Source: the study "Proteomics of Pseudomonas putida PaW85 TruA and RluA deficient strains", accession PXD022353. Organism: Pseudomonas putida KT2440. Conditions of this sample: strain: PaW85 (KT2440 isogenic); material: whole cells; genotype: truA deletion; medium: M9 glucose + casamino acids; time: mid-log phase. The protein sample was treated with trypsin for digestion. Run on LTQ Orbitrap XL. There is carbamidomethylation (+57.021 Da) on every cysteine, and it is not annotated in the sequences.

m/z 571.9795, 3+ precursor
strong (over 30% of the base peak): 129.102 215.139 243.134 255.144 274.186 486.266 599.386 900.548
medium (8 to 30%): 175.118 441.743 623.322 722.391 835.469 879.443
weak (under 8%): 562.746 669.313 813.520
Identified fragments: y1 175.118, y2 274.186, y4 486.266, y5 623.322, b7 669.313, y6 722.391, y7 835.469, b9 879.443
First choice: APDKAADPIIVHPDVR
Reliability: very likely, 90%
Alternative assignments: none
Theoretical neutral mass: 1712.9210 Da
Share of listed intensity explained: 34%
Measured neutral mass: 1712.917 Da
Residues the ladder does not order: A1-D7, P8-I9, P13-D14